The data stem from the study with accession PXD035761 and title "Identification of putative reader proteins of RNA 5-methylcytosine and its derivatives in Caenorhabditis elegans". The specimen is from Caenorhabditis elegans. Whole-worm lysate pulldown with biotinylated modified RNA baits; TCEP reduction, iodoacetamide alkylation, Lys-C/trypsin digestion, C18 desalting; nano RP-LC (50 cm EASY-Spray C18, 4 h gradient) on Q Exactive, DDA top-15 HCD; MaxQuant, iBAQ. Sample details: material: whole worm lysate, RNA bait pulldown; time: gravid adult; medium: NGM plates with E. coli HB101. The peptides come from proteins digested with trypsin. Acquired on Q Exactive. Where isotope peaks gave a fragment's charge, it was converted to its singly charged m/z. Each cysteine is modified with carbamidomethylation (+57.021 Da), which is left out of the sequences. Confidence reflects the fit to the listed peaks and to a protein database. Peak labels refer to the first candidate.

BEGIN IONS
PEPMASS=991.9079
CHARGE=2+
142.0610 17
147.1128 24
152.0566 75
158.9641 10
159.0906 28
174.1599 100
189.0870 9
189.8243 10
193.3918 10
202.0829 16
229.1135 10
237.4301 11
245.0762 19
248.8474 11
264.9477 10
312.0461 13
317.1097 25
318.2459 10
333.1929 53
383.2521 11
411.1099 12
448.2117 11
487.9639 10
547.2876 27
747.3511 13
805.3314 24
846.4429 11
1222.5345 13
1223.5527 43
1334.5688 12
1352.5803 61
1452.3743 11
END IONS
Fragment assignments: y1 at 147.1128, y2 at 333.1929, y4 at 547.2876, y7 at 846.4429, y10 at 1222.5345, b2 at 202.0829, b3 at 317.1097, y11-17 at 1334.5688, immonium W at 159.0906
Interpretation: SNDEWECTDVAEVDWK
ID confidence: almost certain
Theoretical neutral mass: 1981.8000 Da
Error: +0.6 ppm
Matched intensity: 29%
Backbone bonds with an ion: 7 of 15
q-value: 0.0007